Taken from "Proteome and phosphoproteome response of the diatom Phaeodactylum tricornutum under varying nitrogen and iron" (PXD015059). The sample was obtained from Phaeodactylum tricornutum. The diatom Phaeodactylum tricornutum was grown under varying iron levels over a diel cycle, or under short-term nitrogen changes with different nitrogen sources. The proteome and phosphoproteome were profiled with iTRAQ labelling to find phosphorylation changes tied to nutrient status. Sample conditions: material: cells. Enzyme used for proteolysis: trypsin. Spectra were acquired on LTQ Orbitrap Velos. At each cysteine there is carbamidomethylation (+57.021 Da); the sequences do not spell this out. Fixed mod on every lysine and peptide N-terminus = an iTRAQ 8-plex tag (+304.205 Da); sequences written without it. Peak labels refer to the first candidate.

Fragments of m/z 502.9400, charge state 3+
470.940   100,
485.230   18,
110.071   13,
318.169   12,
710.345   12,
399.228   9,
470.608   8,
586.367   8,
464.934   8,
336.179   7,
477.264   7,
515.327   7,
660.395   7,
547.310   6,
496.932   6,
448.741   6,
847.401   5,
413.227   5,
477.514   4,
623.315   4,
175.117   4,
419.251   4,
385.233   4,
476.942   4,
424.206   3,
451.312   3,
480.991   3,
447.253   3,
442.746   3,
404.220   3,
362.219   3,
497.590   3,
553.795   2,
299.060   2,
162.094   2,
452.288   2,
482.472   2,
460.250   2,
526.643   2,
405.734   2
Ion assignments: 110.071 = Imm-H | 175.117 = y1 | 399.228 = b4^2 | 419.251 = b1 | 424.206 = y7^2 | 442.746 = b5^2 | 460.250 = y4 | 496.932 = parent-H2O^3 | 547.310 = b2 | 623.315 = y5 | 660.395 = b3 | 710.345 = y6 | 847.401 = y7
Putative peptide: NQLHSYSPTR (confidence 90%)
Formula: C58[13C]7H103N20[15N]O20; Monoisotopic mass: 1505.7893 Da; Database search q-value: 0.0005; Protein: Clu domain-containing protein (PHATRDRAFT_43732, B7FT97); Location: 485-494; Species: Phaeodactylum tricornutum; Observed mass: 1505.798 Da; Residues whose order the peaks leave open: S7-T9